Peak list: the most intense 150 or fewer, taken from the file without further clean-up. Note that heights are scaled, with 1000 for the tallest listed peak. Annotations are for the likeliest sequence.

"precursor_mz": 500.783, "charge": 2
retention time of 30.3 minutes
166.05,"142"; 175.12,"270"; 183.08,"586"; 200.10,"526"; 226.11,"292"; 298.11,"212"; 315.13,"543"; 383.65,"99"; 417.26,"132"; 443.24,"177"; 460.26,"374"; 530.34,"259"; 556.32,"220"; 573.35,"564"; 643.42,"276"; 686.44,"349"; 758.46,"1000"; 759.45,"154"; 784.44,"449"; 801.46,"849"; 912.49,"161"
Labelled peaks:
175.12,y1
183.08,b2-NH3
200.10,b2
298.11,b3-NH3
315.13,b3
443.24,y3-NH3
460.26,y3
556.32,y4-NH3
573.35,y4
686.44,y5
784.44,y6-NH3
801.46,y6
912.49,y7-NH3
Top hit: AQDLINK[+43.0058]R, probability 90%
Molecular formula: C41H73N15O14; Intensity explained: 69%; From protein: Nebulin isoform X1 (NEB, A0ABM5F1Q5); Location: 4862-4869; Protein's organism: Pogona vitticeps

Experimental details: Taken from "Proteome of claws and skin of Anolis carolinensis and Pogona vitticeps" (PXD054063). Species listed for the study: Anolis carolinensis and Pogona vitticeps. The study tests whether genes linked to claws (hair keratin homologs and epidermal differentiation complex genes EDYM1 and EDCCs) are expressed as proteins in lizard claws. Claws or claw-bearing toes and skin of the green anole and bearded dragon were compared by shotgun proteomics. The sample: material: back skin. Digested with trypsin. The mass spectrometer used was Orbitrap Exploris 480, with HCD as the fragmentation method.